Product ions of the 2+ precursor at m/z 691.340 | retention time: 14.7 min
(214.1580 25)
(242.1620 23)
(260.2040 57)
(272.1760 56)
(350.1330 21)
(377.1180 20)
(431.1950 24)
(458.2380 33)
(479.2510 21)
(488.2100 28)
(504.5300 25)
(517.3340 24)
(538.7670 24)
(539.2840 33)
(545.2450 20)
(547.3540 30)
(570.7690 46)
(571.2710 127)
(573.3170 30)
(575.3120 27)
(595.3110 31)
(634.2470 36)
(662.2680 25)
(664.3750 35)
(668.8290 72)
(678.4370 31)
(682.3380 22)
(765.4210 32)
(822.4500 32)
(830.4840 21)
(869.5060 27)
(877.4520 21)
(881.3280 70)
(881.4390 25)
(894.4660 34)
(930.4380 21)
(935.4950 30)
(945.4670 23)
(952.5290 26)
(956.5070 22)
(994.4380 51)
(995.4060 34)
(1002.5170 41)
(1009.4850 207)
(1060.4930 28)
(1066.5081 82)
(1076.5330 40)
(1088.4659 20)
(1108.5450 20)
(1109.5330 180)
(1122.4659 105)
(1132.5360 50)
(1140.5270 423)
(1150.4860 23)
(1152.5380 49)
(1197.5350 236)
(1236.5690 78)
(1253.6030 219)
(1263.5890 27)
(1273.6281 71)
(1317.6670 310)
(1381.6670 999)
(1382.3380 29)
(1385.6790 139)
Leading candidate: (+57.02)-ALMDETM(+15.99)KELK
Confidence: more likely than not
Observed mass: 1380.665 Da
Fragment assignments:
517.3340: y4
664.3750: y5
765.4210: y6
894.4660: y7
1009.4850: y8
1140.5270: y9
570.7690: y9^2
1253.6030: y10
488.2100: b4
1122.4659: b9
1076.5330: y9-CH4SO
538.7670: y9-CH4SO^2
1236.5690: y10-NH3
214.1580: a2
682.3380: precursor-H2O^2
1381.6670: precursor

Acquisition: The sample is from Homo sapiens. The digest was prepared with trypsin. The mass spectrometer used for acquisition was maXis.